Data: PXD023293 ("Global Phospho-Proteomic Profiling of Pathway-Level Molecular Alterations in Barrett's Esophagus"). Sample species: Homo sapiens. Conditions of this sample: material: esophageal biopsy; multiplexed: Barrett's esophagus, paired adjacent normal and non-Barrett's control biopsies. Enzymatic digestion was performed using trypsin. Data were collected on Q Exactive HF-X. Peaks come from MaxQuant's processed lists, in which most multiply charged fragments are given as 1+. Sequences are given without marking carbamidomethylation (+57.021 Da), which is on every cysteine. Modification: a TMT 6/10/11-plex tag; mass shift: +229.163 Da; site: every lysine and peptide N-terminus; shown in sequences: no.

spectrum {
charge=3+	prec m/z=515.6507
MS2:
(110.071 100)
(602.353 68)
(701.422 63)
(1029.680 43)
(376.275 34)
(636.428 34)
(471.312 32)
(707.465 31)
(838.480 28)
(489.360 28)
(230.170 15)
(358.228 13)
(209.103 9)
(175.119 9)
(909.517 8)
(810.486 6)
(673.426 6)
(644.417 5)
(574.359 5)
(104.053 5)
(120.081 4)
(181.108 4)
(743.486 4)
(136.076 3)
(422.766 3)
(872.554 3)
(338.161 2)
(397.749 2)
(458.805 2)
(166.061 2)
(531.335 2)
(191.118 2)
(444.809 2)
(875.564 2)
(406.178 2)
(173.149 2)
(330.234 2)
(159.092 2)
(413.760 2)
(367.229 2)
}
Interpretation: QLMVHAFIK
How sure: confident
Molecular formula: C67[13C]8H123N15[15N]2O15S
Explained intensity: 85%
Bonds covered: 8 of 8
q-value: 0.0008
Protein match: Dual specificity mitogen-activated protein kinase kinase 1 (MAP2K1, Q02750)
Protein positions: 354-362
Species: Homo sapiens
Measured neutral mass: 1543.930 Da
Assignments: 104.053 (imm M); 110.071 (imm H); 120.081 (imm F); 181.108 (internal HA-CO); 209.103 (internal HA); 230.170 (tag ion); 330.234 (a1+); 358.228 (b1+); 376.275 (y1+); 422.766 (y5++); 471.312 (b2+); 489.360 (y2+); 574.359 (a3+); 602.353 (b3+); 636.428 (y3+); 673.426 (a4+); 701.422 (b4+); 707.465 (y4+); 810.486 (a5+); 838.480 (b5+); 909.517 (b6+)